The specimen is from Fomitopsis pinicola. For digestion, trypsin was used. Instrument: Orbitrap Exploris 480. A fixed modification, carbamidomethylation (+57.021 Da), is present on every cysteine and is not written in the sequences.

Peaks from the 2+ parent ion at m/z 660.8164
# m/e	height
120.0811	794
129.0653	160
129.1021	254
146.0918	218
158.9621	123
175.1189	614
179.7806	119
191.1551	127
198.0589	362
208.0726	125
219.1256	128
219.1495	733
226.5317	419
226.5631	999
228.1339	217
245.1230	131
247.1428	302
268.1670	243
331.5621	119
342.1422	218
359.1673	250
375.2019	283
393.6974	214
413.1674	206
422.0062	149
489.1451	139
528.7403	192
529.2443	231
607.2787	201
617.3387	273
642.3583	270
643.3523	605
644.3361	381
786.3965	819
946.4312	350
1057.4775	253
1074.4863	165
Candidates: {"FVQCPEGEVQK": "highly likely, 90%"}
PTMs: only the fixed ones
Calculated monoisotopic mass: 1319.6180 Da
Error: +0.2 ppm
Bonds covered: 3 of 10
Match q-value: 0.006
Neutral mass: 1319.618 Da
Fragment matches:
120.0811,Imm-F
129.1021,y1-18
219.1495,a2
247.1428,b2
375.2019,b3
393.6974,y7^2
413.1674,int(PEGE)
528.7403,y9-18^2
529.2443,y9-18^2 iso1
786.3965,y7
946.4312,y8
1074.4863,y9